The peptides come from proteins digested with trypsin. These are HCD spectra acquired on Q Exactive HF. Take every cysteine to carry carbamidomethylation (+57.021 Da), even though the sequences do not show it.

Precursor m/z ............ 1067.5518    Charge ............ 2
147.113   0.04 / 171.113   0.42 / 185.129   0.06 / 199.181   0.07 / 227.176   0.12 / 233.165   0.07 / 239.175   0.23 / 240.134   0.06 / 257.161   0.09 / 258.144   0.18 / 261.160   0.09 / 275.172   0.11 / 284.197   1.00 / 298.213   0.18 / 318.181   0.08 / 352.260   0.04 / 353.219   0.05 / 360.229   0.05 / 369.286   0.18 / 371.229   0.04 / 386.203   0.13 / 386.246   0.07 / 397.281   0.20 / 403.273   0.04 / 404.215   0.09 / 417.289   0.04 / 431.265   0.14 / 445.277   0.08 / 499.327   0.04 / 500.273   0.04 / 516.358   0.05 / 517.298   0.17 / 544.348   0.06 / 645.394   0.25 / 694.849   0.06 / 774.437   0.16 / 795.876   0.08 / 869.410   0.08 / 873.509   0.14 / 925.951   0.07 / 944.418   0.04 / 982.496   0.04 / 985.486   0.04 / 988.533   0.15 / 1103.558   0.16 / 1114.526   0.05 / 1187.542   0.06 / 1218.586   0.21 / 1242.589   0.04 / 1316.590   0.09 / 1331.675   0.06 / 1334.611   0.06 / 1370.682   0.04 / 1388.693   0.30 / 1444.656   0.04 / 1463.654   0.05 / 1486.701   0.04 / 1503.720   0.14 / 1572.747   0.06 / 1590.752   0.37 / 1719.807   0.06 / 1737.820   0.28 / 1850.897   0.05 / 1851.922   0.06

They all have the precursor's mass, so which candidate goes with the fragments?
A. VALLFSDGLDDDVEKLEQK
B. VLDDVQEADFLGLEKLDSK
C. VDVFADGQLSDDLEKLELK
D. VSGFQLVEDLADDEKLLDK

Which one? A, VALLFSDGLDDDVEKLEQK.

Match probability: 0.99
Peak labels:
y1: 147.113
b2: 171.113
internal-AL: 185.129
internal-LL-CO: 199.181
internal-LL: 227.176
internal-LF-CO: 233.165
y2-H2O: 257.161
y2-NH3: 258.144
internal-LF: 261.160
y2: 275.172
b3: 284.197
internal-ALL: 298.213
internal-EKL-H2O: 353.219
a4: 369.286
internal-EKL: 371.229
y3-H2O: 386.203
b4: 397.281
y3: 404.215
y4-NH3: 500.273
a5: 516.358
y4: 517.298
b5: 544.348
y5: 645.394
y12²⁺: 694.849
y6: 774.437
y14²⁺: 795.876
y15²⁺: 869.410
y7: 873.509
y16²⁺: 925.951
y17²⁺: 982.496
b18-H2O²⁺: 985.486
y8: 988.533
y9: 1103.558
y10: 1218.586
y11: 1331.675
y12-H2O: 1370.682
y12: 1388.693
y13-NH3: 1486.701
y13: 1503.720
y14-H2O: 1572.747
y14: 1590.752
y15-H2O: 1719.807
y15: 1737.820
y16: 1850.897